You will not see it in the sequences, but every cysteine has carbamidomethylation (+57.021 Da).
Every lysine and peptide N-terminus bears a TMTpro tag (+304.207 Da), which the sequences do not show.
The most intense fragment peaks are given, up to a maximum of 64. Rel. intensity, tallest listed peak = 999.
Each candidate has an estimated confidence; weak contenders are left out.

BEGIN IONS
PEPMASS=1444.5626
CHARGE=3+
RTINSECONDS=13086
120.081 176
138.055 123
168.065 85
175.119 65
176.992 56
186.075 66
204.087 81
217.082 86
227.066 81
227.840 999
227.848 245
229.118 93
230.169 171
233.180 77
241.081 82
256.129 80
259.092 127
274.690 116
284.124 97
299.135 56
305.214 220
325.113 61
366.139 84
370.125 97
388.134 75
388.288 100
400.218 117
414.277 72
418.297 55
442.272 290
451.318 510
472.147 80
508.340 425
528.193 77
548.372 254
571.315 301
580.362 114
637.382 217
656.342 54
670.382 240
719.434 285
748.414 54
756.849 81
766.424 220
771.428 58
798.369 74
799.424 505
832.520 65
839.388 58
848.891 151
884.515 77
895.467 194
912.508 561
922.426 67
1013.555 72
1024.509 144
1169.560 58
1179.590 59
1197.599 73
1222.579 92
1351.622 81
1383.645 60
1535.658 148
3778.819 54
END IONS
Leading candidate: HEVEITS(ph)DGM(ox)ETTFIDS(ph)VEDS(ph)ES(ph)EEEEEGK (0.15) / HEVEITS(ph)DGM(ox)ETT(ph)FIDSVEDS(ph)ES(ph)EEEEEGK (0.15) / HEVEITS(ph)DGM(ox)ET(ph)TFIDSVEDS(ph)ES(ph)EEEEEGK (0.15) / HEVEITS(ph)DGM(ox)ETT(ph)FIDS(ph)VEDSES(ph)EEEEEGK (0.10) / another sequence or form (0.45)
Too few site-determining ions to place the modification firmly.
Fragment matches, assuming the first: 120.08 is immonium F | 229.12 is internal-EV | 241.08 is internal-EE-H2O | 259.09 is internal-EE | 305.21 is tag ion | 370.13 is internal-EEE-H2O | 388.13 is internal-EEE | 400.22 is b4++ | 414.28 is a1 | 442.27 is b1 | 451.32 is y1 | 508.34 is y2 | 571.32 is b2 | 637.38 is y3 | 670.38 is b3 | 748.41 is y4-H2O | 766.42 is y4 | 771.43 is a4 | 799.42 is b4 | 884.52 is a5 | 895.47 is y5 | 912.51 is b5 | 1013.56 is b6 | 1024.51 is y6 | 1197.60 is b8-H3PO4 | 1222.58 is y8-H3PO4 | 1351.62 is y9-H3PO4

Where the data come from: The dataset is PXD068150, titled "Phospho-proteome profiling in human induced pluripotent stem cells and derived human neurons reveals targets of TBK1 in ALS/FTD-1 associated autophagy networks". Sample source (organism): Homo sapiens. Sample details: method: TMTpro 18-plex, Orbitrap HCD MS2. For digestion, trypsin was used. The data were collected using HCD fragmentation.